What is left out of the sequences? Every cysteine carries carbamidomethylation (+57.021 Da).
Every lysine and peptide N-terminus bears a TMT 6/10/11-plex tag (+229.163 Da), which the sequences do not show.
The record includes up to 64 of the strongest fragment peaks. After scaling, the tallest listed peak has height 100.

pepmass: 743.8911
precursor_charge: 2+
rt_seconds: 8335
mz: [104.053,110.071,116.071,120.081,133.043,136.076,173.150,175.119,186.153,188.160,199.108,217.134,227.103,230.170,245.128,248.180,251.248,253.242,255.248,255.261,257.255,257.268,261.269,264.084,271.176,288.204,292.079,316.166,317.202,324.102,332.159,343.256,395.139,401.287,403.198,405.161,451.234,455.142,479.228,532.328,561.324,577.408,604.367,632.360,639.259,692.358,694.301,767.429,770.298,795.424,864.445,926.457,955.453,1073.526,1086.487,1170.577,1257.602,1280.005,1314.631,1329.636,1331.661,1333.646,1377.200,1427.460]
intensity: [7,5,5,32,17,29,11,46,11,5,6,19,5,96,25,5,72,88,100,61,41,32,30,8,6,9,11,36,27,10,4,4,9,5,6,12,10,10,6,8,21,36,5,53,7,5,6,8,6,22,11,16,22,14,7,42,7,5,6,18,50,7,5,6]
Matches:
  SPFAYCMLIR (0.99)
Chemical formula: C65[13C]4H108N15[15N]O16S2 | Calculated mass: 1485.7675 Da | Share of listed intensity explained: 44% | Backbone bonds with an ion: 9 of 9 | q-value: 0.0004 | Protein: Coatomer subunit gamma (A0A3Q2CPV2) | Measured neutral mass: 1485.768 Da | Order not fixed by the main ion series: none
Peak annotations: 104.05: imm M | 120.08: imm F | 133.04: imm C(cam) | 136.08: imm Y | 175.12: y1 | 230.17: intact tag | 271.18: y2-NH3 | 288.20: y2 | 316.17: int(PFA) | 317.20: b1 | 395.14: int(AYC) | 401.29: y3 | 405.16: int(CML) | 455.14: int(YCM) | 479.23: int(PFAY) | 532.33: y4 | 561.32: b3 | 604.37: a4 | 632.36: b4 | 639.26: int(PFAYC) | 692.36: y5 | 767.43: a5 | 770.30: int(PFAYCM) | 795.42: b5 | 926.46: y7 | 955.45: b6 | 1073.53: y8 | 1086.49: b7 | 1170.58: y9

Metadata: Source species: Cyprinodon variegatus. Sample details: run type: fraction series; material: liver; sex: male; TMT mix: 5 ethinyl estradiol 100 ng/L pools and 5 solvent control (DMSO) pools; time: 7 days exposure. Protein cleavage by trypsin. Instrument of acquisition: LTQ Orbitrap Elite.